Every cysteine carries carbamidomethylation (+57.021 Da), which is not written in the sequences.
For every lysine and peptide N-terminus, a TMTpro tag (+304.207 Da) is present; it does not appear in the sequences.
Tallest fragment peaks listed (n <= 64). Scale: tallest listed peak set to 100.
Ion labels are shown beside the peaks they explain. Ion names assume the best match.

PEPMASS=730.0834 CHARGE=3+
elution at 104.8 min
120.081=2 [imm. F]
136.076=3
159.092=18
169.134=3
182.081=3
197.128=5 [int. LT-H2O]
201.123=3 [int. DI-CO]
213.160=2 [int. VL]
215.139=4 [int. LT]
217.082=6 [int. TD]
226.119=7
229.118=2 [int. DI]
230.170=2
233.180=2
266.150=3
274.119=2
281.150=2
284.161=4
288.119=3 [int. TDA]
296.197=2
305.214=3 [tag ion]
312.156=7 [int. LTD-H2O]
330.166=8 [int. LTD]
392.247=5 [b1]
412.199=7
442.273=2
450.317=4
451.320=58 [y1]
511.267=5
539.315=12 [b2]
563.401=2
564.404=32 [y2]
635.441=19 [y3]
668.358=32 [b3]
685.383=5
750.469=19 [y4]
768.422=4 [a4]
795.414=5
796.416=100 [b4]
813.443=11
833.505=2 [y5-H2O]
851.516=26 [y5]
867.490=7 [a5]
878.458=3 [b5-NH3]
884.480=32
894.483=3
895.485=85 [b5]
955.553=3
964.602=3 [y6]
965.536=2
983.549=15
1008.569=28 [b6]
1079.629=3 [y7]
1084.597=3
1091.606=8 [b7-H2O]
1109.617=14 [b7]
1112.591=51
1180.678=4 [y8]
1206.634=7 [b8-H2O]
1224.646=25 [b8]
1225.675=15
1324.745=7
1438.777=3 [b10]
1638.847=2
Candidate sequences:
- SFEQVLTDITDAIK: 99%
Modified residues: only the fixed ones
Calculated mass: 2187.2284 Da
Explained intensity: 71%
Backbone bonds with an ion: 13 of 13
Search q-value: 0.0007
Precursor neutral mass: 2187.228 Da
Order not shown by the fragments: none

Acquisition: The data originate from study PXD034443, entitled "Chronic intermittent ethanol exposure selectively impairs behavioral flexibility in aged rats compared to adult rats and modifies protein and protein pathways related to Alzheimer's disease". Species: Rattus norvegicus. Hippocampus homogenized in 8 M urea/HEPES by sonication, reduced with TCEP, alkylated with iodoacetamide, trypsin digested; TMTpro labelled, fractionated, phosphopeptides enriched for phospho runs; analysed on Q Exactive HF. Recorded for this sample: material: hippocampus; time: aged (70 weeks old at start); tmt mix: ethanol gavage and water gavage rats; fraction: 7. Cleaved with trypsin. Acquisition was done on Q Exactive HF.